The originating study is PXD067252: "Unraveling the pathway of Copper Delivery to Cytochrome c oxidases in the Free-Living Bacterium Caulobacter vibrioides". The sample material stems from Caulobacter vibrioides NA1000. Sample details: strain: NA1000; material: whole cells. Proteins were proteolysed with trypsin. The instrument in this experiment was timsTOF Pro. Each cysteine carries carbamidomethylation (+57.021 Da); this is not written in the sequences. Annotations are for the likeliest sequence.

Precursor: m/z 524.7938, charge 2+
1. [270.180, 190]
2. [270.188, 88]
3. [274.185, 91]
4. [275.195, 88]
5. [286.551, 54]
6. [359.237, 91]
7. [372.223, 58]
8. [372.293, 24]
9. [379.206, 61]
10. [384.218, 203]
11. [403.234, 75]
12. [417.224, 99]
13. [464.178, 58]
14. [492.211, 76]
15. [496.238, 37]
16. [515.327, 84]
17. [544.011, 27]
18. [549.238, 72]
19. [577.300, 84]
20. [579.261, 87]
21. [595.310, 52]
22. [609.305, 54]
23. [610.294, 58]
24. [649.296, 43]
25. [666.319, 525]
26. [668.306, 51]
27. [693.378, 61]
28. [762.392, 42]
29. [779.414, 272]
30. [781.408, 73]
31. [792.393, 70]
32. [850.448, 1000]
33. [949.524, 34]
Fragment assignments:
m/z 270.180: b3
m/z 274.185: y2
m/z 609.305: y5
m/z 649.296: y6-NH3
m/z 666.319: y6
m/z 762.392: y7-NH3
m/z 779.414: y7
m/z 850.448: y8
m/z 949.524: y9
Hits:
* VVALGGYDVR | 0.99
PTMs: none
Chemical formula: C47H77N13O14
Theoretical neutral mass: 1047.5713 Da
Intensity explained: 57%
Measured neutral mass: 1047.573 Da
Peptide ends: one end was not made by the enzyme
Order not shown by the fragments: G6-D8, V9-R10